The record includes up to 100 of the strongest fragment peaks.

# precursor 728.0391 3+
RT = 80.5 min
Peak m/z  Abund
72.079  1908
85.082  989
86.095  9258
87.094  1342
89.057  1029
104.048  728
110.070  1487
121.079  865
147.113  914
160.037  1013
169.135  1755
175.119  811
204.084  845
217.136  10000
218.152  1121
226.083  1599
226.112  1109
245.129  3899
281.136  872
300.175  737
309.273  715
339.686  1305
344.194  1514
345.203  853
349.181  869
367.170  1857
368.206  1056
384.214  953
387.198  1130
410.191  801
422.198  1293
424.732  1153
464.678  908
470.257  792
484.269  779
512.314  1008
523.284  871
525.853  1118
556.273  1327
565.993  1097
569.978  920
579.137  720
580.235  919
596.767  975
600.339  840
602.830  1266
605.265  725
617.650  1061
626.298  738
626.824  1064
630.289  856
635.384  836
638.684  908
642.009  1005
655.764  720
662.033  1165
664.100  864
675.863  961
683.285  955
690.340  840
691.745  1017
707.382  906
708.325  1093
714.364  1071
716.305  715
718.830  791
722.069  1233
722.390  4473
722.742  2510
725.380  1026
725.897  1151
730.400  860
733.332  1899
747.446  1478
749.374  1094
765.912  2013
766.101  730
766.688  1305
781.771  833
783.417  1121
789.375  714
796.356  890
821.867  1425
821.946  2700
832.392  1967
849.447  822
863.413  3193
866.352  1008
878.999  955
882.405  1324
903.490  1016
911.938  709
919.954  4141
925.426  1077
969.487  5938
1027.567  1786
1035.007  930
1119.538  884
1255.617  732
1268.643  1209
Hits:
* IMVLNNQHLGMVVQWEDR | very high, 99%
Modifications: none | Elemental formula: C95H152N28O27S2 | Calculated mass: 2181.0823 Da | Mass error: +6.0 ppm | Bonds covered: 10 of 17 | Protein: Acetolactate synthase (L484_001099, W9R5V6) | Measured neutral mass: 2181.095 Da | Order not fixed by the main ion series: Q7-L9, G10-V12, W15-D17
Assignments: 72.079 [imm V], 86.095 [imm L/I], 110.070 [imm H], 175.119 [y1], 217.136 [a2], 245.129 [b2], 344.194 [b3], 367.170 [y5(2+)], 523.284 [b9-H2O(2+)], 605.265 [y4], 675.863 [b12(2+)], 690.340 [y17(3+)], 716.305 [y5-NH3], 725.380 [b13(2+)], 733.332 [y5], 749.374 [y12(2+)], 832.392 [y6], 863.413 [y14(2+)], 919.954 [y15(2+)], 969.487 [y16(2+)], 1035.007 [y17(2+)], 1119.538 [y9]

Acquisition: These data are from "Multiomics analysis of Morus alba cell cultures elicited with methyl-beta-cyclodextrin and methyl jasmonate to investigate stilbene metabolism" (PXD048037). The sample comes from Morus alba. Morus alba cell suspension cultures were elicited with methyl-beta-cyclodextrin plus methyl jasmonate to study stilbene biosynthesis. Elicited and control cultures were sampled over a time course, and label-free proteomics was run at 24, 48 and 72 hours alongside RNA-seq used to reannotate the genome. Digestion: trypsin. Fragment spectra were generated by CID and measured on 6550 iFunnel Q-TOF LC/MS.